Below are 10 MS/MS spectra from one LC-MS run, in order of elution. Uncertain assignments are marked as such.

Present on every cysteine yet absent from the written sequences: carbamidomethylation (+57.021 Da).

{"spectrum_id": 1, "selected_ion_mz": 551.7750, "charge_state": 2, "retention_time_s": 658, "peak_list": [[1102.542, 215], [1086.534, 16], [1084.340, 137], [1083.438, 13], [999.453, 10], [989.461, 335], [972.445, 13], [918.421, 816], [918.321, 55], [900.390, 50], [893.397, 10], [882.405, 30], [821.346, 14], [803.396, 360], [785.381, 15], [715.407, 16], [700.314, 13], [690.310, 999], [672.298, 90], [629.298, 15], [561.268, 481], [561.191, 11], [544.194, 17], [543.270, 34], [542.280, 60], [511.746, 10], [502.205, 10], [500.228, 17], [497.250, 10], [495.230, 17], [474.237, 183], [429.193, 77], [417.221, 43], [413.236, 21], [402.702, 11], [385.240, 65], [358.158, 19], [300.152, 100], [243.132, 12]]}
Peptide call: LADIESGNQR
Confidence: 99%
Formula: C44H75N15O18 | Precursor mass error: -5.4 ppm | Backbone bonds with an ion: 7 of 9
Matched peaks: 243.132 [internal IE]; 300.152 [b3]; 358.158 [internal DIE]; 385.240 [a4]; 413.236 [b4]; 417.221 [y3]; 429.193 [internal ADIE]; 474.237 [y4]; 495.230 [y9(2+)]; 542.280 [b5]; 543.270 [prec-NH3(2+)]; 561.268 [y5]; 629.298 [b6]; 672.298 [y6-H2O]; 690.310 [y6]; 785.381 [y7-H2O]; 803.396 [y7]; 918.421 [y8]; 972.445 [y9-NH3]; 989.461 [y9]; 1102.542 [prec]

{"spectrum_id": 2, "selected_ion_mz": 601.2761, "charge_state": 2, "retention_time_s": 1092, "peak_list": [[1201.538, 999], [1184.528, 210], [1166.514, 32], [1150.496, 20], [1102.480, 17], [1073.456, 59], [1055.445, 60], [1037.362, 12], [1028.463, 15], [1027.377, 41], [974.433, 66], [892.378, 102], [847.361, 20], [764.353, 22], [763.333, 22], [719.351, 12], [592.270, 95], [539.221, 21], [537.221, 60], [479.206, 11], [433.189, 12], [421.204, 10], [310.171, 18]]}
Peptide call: VQQILQEYK + an iron(III) ion in place of three protons (+52.911 Da) (site open)
Confidence: 90%
Matched peaks: 479.206 [y7-NH3(2+)]; 592.270 [prec-H2O(2+)]; 892.378 [b7]; 974.433 [y7]; 1055.445 [b8]; 1102.480 [y8]

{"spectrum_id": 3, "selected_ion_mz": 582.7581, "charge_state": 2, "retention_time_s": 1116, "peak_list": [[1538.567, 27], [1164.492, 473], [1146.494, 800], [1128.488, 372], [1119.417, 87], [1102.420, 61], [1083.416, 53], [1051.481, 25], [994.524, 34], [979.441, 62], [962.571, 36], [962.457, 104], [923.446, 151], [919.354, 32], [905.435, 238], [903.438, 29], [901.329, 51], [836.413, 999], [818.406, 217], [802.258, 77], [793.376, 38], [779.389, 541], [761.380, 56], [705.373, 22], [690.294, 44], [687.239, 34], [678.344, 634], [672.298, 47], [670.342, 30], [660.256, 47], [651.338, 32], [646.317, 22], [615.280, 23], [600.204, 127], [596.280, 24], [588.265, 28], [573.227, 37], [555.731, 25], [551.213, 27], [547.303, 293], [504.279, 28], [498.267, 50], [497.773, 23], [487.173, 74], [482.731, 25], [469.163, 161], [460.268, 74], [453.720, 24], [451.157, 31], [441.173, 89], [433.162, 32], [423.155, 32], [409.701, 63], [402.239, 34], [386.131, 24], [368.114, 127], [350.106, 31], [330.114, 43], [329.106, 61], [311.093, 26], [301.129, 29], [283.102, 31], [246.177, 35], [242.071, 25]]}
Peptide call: SN[Ammonia-loss]GSGTMSDVVK
Confidence: 75%
Matched peaks: 242.071 [b3]; 246.177 [y2]; 311.093 [b4-H2O]; 329.106 [b4]; 368.114 [b5-H2O]; 386.131 [b5]; 409.701 [y8-H2O(2+)]; 453.720 [y9-NH3(2+)]; 460.268 [y4]; 469.163 [b6-H2O]; 487.173 [b6]; 547.303 [y5]; 600.204 [b7-H2O]; 678.344 [y6]; 687.239 [b8-H2O]; 761.380 [y7-H2O]; 779.389 [y7]; 802.258 [b9-H2O]; 818.406 [y8-H2O]; 836.413 [y8]; 901.329 [b10-H2O]; 905.435 [y9-H2O]; 919.354 [b10]; 923.446 [y9]; 962.457 [y10-H2O]

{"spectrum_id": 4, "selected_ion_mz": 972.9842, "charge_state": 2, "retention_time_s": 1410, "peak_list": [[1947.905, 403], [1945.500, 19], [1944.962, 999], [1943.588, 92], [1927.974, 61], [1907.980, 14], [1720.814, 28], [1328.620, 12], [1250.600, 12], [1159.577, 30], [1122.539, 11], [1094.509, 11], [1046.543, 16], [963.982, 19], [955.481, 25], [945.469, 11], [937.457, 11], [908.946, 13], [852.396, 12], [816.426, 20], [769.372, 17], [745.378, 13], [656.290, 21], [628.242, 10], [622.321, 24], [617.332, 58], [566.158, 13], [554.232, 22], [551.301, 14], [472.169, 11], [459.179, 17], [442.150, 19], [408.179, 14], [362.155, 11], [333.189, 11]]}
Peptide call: QSQDLTINTQAGAGNLTGR
Confidence: 90%
Formula: C78H133N27O31 | Precursor mass error: -6.3 ppm | Backbone bonds with an ion: 7 of 18
Matched peaks: 333.189 [y3]; 442.150 [b4-NH3]; 459.179 [b4]; 617.332 [y6]; 656.290 [b6-NH3]; 745.378 [y8]; 769.372 [b7-NH3]; 816.426 [y9]; 908.946 [y18(2+)]; 963.982 [prec-H2O(2+)]; 1159.577 [y12]; 1328.620 [b13]; 1944.962 [prec]

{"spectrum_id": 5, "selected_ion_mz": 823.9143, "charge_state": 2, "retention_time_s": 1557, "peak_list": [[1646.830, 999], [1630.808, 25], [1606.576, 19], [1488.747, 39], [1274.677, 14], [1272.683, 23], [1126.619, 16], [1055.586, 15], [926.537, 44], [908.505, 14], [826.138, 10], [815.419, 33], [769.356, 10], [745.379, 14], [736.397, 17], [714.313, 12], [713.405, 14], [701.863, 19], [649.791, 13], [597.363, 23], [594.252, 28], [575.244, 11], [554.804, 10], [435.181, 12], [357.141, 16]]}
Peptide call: ASSEFAQTIDHTVLK
Confidence: 90%
Formula: C72H115N19O25 | Precursor mass error: -10.4 ppm | Backbone bonds with an ion: 4 of 14
Matched peaks: 357.141 [b4-H2O]; 554.804 [y10-NH3(2+)]; 575.244 [b6-H2O]; 597.363 [y5]; 815.419 [prec-NH3(2+)]; 908.505 [y8-H2O]; 926.537 [y8]; 1272.683 [y11]; 1488.747 [y13]; 1646.830 [prec]

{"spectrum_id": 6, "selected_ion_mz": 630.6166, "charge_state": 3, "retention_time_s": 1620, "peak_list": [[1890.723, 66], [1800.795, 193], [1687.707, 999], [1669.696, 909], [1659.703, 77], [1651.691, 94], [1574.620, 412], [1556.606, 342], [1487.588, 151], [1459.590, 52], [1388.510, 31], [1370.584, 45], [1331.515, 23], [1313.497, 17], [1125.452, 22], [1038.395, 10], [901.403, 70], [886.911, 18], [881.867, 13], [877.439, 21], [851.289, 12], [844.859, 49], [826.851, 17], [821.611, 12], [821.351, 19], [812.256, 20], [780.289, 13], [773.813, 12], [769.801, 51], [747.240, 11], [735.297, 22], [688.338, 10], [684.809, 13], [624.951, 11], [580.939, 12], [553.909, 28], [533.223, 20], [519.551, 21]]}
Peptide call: not identified

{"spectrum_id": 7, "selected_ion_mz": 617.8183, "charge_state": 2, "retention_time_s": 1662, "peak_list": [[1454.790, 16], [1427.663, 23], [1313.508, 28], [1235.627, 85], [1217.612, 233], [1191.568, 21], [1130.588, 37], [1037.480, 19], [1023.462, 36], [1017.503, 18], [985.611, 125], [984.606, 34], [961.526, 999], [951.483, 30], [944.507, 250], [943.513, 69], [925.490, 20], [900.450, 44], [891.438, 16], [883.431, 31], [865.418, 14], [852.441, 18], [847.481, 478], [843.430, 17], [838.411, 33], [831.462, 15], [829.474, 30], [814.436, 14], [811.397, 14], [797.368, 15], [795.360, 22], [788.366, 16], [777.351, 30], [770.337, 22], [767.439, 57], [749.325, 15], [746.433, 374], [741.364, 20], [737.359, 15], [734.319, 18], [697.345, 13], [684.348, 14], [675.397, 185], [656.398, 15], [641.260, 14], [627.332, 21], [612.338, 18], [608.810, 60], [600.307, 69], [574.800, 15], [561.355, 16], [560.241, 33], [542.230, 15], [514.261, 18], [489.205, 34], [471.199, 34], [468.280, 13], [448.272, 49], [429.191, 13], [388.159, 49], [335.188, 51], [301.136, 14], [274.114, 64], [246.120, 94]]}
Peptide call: SWNTANLLSTK
Confidence: 99%
Formula: C54H87N15O18 | Precursor mass error: -10.8 ppm | Backbone bonds with an ion: 7 of 10
Matched peaks: 246.120 [a2]; 274.114 [b2]; 335.188 [y3]; 388.159 [b3]; 448.272 [y4]; 471.199 [b4-H2O]; 489.205 [b4]; 542.230 [b5-H2O]; 560.241 [b5]; 561.355 [y5]; 608.810 [prec-H2O(2+)]; 675.397 [y6]; 746.433 [y7]; 770.337 [b7-NH3]; 829.474 [y8-H2O]; 847.481 [y8]; 900.450 [b8]; 943.513 [y9-H2O]; 961.526 [y9]

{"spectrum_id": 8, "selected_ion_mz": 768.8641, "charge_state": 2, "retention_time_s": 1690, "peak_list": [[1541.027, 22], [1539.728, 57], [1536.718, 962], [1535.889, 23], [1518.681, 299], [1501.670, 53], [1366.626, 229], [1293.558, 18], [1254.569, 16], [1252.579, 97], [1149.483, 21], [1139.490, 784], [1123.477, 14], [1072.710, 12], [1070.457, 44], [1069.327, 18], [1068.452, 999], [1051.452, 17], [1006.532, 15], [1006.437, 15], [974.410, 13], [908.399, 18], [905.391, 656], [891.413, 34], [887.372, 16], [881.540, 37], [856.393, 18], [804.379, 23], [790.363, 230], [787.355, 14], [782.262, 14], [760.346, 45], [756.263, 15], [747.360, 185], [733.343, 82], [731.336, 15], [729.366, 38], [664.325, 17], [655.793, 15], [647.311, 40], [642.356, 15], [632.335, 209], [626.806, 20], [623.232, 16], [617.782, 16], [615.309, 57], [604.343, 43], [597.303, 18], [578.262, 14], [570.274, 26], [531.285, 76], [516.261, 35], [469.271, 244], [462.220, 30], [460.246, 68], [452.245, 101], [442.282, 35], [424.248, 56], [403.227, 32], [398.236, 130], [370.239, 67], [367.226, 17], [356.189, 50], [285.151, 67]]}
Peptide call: GLNLAYDGSDAGDLR
Confidence: 99%
Formula: C64H101N19O25 | Precursor mass error: -5.2 ppm | Backbone bonds with an ion: 11 of 14
Matched peaks: 285.151 [b3]; 370.239 [a4]; 398.236 [b4]; 403.227 [y3]; 452.245 [b5-NH3]; 460.246 [y4]; 469.271 [b5]; 531.285 [y5]; 604.343 [a6]; 615.309 [b6-NH3]; 617.782 [y12-H2O(2+)]; 632.335 [b6]; 733.343 [y7]; 747.360 [b7]; 760.346 [prec-NH3(2+)]; 787.355 [b8-NH3]; 790.363 [y8]; 804.379 [b8]; 887.372 [y9-H2O]; 891.413 [b9]; 905.391 [y9]; 1006.437 [b10]; 1068.452 [y10]; 1139.490 [y11]; 1252.579 [y12]; 1366.626 [y13]; 1536.718 [prec]

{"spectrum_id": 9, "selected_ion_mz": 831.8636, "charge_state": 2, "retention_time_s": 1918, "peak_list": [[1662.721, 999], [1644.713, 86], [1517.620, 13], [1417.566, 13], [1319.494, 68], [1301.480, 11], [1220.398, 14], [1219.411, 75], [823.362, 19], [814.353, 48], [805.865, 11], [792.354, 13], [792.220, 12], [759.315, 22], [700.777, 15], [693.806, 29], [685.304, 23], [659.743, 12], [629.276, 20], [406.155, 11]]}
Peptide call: FEEFGQVEEAVVVK + an iron(III) ion in place of three protons (+52.911 Da) (site open)
Confidence: 40%
Matched peaks: 406.155 [b3]; 629.276 [y11(2+)]; 685.304 [y12-NH3(2+)]; 693.806 [y12(2+)]; 823.362 [prec-NH3(2+)]; 1219.411 [b10]; 1417.566 [b12]; 1662.721 [prec]

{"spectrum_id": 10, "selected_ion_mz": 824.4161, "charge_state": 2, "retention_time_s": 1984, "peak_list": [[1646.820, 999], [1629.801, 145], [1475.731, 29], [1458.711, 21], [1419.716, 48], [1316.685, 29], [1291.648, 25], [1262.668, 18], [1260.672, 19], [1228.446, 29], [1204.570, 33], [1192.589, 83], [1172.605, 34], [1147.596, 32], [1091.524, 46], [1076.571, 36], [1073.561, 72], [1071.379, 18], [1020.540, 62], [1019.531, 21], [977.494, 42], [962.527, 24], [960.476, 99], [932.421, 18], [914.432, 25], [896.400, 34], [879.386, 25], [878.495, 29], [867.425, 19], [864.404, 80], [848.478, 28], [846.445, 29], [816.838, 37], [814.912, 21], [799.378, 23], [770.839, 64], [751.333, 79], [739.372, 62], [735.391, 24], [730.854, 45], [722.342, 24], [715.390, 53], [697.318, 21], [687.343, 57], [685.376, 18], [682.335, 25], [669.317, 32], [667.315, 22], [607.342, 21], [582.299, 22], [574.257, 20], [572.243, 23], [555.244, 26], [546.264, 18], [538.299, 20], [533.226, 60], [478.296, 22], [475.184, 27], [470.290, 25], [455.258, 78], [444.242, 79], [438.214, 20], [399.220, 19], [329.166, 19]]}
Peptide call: GLSENANNIEQAIFK
Confidence: 90%
Formula: C71H114N20O25 | Precursor mass error: -5.3 ppm | Backbone bonds with an ion: 7 of 14
Matched peaks: 478.296 [y4]; 555.244 [b6-NH3]; 687.343 [y12-NH3(2+)]; 730.854 [y13-NH3(2+)]; 735.391 [y6]; 739.372 [y13(2+)]; 848.478 [y7]; 896.400 [b9-NH3]; 962.527 [y8]; 1076.571 [y9]; 1147.596 [y10]

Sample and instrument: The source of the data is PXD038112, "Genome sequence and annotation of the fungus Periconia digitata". Species sampled: Periconia digitata. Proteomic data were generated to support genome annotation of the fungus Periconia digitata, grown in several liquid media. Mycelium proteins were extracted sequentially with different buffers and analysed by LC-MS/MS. The sample: strain: Y3 (CNCM I-4278); material: mycelium. Enzyme: trypsin. Acquisition instrument: timsTOF Pro.